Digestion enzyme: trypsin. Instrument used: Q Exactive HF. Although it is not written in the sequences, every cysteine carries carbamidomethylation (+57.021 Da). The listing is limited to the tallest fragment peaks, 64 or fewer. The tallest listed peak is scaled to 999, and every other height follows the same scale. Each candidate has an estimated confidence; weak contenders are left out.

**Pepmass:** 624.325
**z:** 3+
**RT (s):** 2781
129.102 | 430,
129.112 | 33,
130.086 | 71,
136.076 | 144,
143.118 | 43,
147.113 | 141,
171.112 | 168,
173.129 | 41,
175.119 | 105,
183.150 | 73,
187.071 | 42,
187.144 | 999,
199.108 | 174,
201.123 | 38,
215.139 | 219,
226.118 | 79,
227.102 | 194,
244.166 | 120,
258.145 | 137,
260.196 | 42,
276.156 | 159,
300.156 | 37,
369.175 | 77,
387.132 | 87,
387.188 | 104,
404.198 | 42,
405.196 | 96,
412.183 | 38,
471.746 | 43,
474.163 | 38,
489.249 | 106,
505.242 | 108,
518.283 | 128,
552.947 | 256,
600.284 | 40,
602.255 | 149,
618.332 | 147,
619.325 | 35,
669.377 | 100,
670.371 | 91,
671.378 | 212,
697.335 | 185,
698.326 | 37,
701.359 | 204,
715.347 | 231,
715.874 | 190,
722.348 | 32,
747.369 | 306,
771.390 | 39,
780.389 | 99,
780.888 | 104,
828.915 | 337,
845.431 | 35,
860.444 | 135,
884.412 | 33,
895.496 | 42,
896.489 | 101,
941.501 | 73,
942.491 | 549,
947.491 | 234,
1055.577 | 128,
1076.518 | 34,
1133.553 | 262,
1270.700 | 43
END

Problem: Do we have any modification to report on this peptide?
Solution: Yes, the peptide bears deamidation on Q14.

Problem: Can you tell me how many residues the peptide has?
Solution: Number of residues: 16.

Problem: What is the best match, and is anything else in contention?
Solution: TLPECSKLPNNVLQ[+0.9840]EK
Confidence: 99%
Also possible: -

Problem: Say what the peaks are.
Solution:
- y1 +K, 147.113
- y2 +E, 276.156
- y3 +Q[+0.9840], 405.196
- y4 +L, 518.283
- y7 +NNV, 845.431
- y8 +P, 942.491
- y8^2, 471.746
- y9 +L, 1055.577
- y11 +SK, 1270.700
- y12^2 +C, 715.874
- y13^2 +E, 780.389
- y14^2 +P, 828.915
- y14^3, 552.947
- b2 +TL, 215.139
- y1-H2O, 129.102
- y1-NH3, 130.086
- y2-H2O, 258.145
- y3-H2O, 387.188
- y13-H2O^2, 771.390
- a2, 187.144
- internal PE-CO, 199.108
- internal PE, 227.102
- internal PEC, 387.132
- internal PECS, 474.163
- internal CSKL, 489.249
- internal PECSKL, 715.347
- y13^2 M+1, 780.888